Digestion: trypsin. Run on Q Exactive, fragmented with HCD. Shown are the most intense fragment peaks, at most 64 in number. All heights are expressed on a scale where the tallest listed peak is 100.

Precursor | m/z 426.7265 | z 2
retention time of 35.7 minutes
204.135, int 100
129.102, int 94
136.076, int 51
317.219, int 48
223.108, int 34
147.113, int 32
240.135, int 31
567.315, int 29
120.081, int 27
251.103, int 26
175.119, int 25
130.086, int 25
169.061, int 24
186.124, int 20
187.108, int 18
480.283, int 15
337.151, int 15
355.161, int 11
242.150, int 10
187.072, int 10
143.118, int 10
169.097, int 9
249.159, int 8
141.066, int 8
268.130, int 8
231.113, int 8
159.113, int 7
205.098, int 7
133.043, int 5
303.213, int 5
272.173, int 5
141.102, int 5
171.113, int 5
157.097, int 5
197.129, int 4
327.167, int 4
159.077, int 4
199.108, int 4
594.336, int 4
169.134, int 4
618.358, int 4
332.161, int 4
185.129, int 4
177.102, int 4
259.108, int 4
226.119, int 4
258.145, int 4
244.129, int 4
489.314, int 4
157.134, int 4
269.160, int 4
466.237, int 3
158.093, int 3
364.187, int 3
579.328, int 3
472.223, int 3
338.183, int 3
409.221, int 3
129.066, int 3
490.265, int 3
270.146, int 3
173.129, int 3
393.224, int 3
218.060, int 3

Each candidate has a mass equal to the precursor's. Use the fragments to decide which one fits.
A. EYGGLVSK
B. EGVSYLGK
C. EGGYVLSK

Chosen: B (EGVSYLGK).

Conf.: very high
Fragment assignments:
129.102 → y1-H2O+
130.086 → y1-NH3+
136.076 → Imm-Y
143.118 → internal-LG-CO
147.113 → y1+
157.097 → internal-GV
159.077 → a2+
169.061 → b2-H2O+
171.113 → internal-LG
186.124 → y2-H2O+
187.072 → b2+
187.108 → y2-NH3+
204.135 → y2+
223.108 → internal-SY-CO
226.119 → internal-GVS-H2O
244.129 → internal-GVS
251.103 → internal-SY
258.145 → a3+
268.130 → b3-H2O+
317.219 → y3+
355.161 → b4-H2O+
364.187 → internal-SYL
480.283 → y4+
567.315 → y5+